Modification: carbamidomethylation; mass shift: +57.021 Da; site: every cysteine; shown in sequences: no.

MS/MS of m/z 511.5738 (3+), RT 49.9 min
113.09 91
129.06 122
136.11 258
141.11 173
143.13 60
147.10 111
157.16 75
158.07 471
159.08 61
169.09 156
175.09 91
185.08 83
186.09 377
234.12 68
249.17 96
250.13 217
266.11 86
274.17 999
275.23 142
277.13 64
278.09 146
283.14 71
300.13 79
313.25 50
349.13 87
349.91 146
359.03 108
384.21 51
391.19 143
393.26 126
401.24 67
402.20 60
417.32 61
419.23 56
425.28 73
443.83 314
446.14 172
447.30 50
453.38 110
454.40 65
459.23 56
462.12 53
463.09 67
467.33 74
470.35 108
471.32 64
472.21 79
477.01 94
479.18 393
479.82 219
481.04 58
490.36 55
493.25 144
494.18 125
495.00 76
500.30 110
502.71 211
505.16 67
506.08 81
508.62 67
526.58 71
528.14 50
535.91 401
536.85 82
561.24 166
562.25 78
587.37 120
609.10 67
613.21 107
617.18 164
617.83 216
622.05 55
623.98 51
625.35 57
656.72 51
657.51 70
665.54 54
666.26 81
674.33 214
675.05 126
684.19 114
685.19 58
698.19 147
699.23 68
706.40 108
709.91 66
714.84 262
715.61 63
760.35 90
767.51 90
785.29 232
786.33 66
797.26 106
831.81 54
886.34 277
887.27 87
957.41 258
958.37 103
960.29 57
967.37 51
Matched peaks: 136.11 [Y immonium] | 158.07 [a2] | 175.09 [y1] | 186.09 [b2] | 274.17 [y2] | 300.13 [b3] | 393.26 [y7 2+] | 443.83 [y8 2+] | 446.14 [y4 or b4-NH3] | 463.09 [b4] | 479.18 [y9 2+] | 535.91 [y10 2+] | 561.24 [y5] | 562.25 [y5 13C] | 617.18 [y11 2+] | 674.33 [y12 2+] | 698.19 [y6] | 699.23 [y6 13C] | 709.91 [y13 2+] | 785.29 [y7] | 786.33 [y7 13C] | 886.34 [y8] | 887.27 [y8 13C] | 957.41 [y9] | 958.37 [y9 13C]
Best candidate: NANYLATSHDGDVR 0.99
Modifications: none
Monoisotopic mass: 1531.7015 Da
Intensity explained: 45%
Observed mass: 1531.700 Da
Residues the ladder does not order: D10-D12

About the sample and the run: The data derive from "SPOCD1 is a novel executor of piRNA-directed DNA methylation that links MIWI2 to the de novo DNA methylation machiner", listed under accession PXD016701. The sample was prepared from Mus musculus. Recorded for this sample: material: foetal testis; time: embryonic day 16.5; genotype: Spocd1 HA-tagged (Spocd1HA/+); treatment: benzonase; extract: anti-HA immunoprecipitation. Digestion protease: trypsin. Instrument: Orbitrap Fusion Lumos; fragmentation: HCD. MS2 resolution: low (0.5 m/z tolerance).